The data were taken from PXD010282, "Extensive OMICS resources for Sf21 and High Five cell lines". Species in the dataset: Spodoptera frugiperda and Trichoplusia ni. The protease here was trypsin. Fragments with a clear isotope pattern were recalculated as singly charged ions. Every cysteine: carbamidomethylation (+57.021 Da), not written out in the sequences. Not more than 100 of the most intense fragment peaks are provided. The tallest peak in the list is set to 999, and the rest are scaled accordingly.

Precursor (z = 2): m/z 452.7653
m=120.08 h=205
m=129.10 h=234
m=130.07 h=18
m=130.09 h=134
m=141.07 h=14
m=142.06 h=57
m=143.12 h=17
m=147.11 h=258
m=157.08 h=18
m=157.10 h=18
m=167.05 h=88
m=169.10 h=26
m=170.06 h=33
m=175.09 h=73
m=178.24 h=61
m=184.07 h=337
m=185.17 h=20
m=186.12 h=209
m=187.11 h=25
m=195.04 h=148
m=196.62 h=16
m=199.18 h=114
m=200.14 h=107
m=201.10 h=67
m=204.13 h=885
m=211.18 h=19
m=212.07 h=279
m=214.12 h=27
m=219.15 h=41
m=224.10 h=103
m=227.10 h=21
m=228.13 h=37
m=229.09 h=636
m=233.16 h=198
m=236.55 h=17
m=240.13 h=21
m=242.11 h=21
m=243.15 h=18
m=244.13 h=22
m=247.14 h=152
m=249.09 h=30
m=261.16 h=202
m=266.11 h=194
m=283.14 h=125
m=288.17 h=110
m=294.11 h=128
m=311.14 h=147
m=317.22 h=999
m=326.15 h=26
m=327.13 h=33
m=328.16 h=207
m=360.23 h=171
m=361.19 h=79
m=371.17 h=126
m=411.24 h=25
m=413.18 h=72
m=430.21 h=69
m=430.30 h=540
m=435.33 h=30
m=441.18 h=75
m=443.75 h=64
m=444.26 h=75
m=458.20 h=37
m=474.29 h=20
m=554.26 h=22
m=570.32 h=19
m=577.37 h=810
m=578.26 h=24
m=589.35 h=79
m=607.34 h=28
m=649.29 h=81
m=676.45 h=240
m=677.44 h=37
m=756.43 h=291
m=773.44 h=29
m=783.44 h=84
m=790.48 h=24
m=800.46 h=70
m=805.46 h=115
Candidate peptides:
1. NNVFIIGK, probability 99%
Mods: none
Calculated monoisotopic mass: 903.5178 Da
Precursor mass error: -1.9 ppm
Explained intensity: 64%
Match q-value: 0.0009
Peptide ends: one end was not made by the enzyme
Order not fixed by the main ion series: none
Ions assigned:
mz,ion
120.08,immonium F
129.10,y1-H2O
130.09,y1-NH3
147.11,y1
186.12,y2-H2O
187.11,y2-NH3
201.10,a2
204.13,y2
212.07,b2-NH3
214.12,internal NV
219.15,internal VF-CO
229.09,b2
233.16,internal FI-CO
247.14,internal VF
261.16,internal FI
311.14,b3-NH3
317.22,y3
328.16,b3
360.23,internal VFI
361.19,internal NVF
430.30,y4
444.26,p-NH3^2
458.20,b4-NH3
577.37,y5
790.48,y7